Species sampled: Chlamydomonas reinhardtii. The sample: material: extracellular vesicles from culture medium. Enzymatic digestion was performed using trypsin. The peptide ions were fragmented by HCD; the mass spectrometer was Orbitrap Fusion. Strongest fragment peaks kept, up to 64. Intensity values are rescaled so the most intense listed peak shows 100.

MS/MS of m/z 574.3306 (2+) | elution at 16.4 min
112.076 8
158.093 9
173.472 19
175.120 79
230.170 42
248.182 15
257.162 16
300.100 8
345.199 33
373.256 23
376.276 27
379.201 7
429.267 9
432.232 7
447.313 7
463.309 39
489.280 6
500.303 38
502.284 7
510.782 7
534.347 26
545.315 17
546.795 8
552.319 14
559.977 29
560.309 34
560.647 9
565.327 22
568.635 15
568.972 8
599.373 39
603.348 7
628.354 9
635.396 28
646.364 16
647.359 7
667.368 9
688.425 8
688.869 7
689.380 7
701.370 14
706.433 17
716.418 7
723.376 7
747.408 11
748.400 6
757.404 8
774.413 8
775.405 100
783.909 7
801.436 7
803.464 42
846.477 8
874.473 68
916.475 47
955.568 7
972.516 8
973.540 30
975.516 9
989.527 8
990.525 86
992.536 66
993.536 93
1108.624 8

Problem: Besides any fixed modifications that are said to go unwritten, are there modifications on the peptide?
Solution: Yes. On the peptide: a TMT 6/10/11-plex tag on the N-terminus.

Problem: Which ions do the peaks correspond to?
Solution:
175.120,y1
373.256,y3
603.348,y5
803.464,y7
345.199,b1
432.232,b2
545.315,b3
646.364,b4
775.405,b5
874.473,b6
973.540,b7
158.093,y1-NH3
257.162,y2-NH3
628.354,b4-H2O
747.408,a5
846.477,a6
565.327,p-H2O²⁺
230.170,whole tag

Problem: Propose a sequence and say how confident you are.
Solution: (tmt)-DSLTEVVR - firm, 99%

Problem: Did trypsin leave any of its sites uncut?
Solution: There are none.

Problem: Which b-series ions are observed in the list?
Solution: b1, b2, b3, b4, b5, b6 and b7.

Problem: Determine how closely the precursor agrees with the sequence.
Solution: We calculate m/z 574.3296, so the error is +1.7 ppm.